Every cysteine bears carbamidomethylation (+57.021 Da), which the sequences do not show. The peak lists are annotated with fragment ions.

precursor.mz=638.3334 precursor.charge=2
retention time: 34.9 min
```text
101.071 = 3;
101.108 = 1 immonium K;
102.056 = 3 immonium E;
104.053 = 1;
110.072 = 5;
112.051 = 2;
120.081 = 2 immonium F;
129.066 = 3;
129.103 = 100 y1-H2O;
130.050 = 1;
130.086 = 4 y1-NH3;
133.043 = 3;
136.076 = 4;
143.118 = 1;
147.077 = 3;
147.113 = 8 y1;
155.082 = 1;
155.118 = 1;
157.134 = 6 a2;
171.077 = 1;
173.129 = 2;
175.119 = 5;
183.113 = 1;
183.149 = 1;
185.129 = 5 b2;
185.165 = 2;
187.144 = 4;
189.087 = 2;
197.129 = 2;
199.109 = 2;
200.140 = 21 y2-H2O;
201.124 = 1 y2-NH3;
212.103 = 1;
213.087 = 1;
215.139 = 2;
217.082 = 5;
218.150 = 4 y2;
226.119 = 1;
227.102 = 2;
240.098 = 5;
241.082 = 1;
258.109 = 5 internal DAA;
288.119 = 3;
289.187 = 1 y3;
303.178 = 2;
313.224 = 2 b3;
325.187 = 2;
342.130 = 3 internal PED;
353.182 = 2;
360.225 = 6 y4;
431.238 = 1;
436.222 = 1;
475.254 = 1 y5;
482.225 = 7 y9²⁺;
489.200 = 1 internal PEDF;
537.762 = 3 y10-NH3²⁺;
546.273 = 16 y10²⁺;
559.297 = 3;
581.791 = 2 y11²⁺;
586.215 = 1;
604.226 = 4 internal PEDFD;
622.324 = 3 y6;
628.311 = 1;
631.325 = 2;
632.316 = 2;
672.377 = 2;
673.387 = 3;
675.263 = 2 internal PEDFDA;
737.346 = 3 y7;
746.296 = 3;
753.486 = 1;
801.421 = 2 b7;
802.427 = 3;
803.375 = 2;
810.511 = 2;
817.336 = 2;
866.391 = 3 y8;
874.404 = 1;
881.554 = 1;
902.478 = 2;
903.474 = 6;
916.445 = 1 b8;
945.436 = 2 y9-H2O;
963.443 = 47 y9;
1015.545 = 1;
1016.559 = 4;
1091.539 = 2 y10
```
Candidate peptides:
1. IAKPEDFDAAAK - 99%
PTMs: none; Formula: C57H90N14O19; Precursor mass error: +1.2 ppm; Cleavages seen: 11 of 11; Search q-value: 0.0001; From protein: Pyrophosphate--fructose 6-phosphate 1-phosphotransferase (GL50803_14993, E2RU81); Taxon: Giardia intestinalis; Precursor neutral mass: 1274.652 Da; Order taken from the database: none

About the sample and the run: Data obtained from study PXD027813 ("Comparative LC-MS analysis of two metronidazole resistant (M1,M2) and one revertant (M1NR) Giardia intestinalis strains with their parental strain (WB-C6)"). The sample material stems from Giardia lamblia ATCC 50803. Recorded for this sample: material: trophozoite cells; medium: TYI-S-33; strain: WB-C6; genotype: parental, metronidazole sensitive. The proteins underwent trypsin digestion. Instrument: Q Exactive Plus; fragmentation: HCD.